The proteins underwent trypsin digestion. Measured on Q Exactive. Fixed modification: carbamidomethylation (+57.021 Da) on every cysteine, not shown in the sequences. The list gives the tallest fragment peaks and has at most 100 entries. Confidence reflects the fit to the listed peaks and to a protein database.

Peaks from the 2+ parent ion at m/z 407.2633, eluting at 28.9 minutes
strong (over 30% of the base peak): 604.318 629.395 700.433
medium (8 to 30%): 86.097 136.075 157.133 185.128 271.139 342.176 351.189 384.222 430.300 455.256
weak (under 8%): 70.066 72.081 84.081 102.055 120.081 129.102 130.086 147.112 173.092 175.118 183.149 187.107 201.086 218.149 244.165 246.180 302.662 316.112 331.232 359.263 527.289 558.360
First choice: IAAQALVK, confident, 99%
Modified residues: none | Calculated monoisotopic mass: 812.5120 Da | Precursor mass error: +0.1 ppm | Bond coverage: 7 of 7 | Order not fixed by the main ion series: none
Peak labels:
72.08	imm(V)
84.08	imm(K-NH3)
86.10	imm(L/I)
129.10	y1-H2O
130.09	y1-NH3
147.11	y1
157.13	a2
185.13	b2
246.18	y2
271.14	int. AAQ
342.18	int. AAQA
359.26	y3
384.22	b4
430.30	y4
455.26	b5
558.36	y5
629.40	y6
700.43	y7